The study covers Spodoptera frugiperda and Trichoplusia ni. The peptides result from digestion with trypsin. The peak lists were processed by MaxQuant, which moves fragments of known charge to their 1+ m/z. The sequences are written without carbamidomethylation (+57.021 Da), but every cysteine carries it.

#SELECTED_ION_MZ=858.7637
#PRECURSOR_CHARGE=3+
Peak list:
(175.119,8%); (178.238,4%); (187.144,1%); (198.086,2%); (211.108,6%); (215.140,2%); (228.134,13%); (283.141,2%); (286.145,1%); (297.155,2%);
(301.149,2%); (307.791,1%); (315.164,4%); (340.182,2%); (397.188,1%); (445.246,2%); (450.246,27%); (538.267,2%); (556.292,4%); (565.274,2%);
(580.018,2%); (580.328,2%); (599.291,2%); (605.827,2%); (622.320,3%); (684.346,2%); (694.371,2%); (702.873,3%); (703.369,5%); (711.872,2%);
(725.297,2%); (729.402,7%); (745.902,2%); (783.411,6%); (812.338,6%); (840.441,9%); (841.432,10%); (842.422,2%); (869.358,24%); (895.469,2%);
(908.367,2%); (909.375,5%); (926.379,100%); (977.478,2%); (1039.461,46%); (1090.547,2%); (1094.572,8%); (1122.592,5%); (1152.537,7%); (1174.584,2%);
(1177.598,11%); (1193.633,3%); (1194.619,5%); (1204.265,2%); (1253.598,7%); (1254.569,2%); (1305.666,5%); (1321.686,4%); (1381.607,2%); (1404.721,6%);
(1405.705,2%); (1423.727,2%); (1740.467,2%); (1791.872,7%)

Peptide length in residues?
The peptide is 24 residues long.

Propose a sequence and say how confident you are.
{"VQSLAFHPLEAQTLLGGSCDGFAR": "confident, 99%"}

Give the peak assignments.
[(175.119, "y1"), (450.246, "y4"), (565.274, "y5"), (283.141, "y5 2+"), (725.297, "y6"), (812.338, "y7"), (869.358, "y8"), (926.379, "y9"), (1039.461, "y10"), (1152.537, "y11"), (1253.598, "y12"), (1791.872, "y17"), (228.134, "b2"), (315.164, "b3"), (783.411, "b7"), (1122.592, "b10"), (1193.633, "b11"), (1321.686, "b12"), (711.872, "b13 2+"), (908.367, "y9-H2O"), (211.108, "b2-NH3"), (297.155, "b3-H2O"), (1404.721, "b13-H2O"), (1405.705, "b13-NH3"), (702.873, "b13-H2O 2+"), (703.369, "b13-NH3 2+"), (187.144, "TL-CO internal"), (215.140, "TL internal"), (301.149, "AQT internal")]

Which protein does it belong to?
Periodic tryptophan protein 1 homolog (LOC113492936, A0A7E5VDU5, Trichoplusia ni), residues 276 to 299.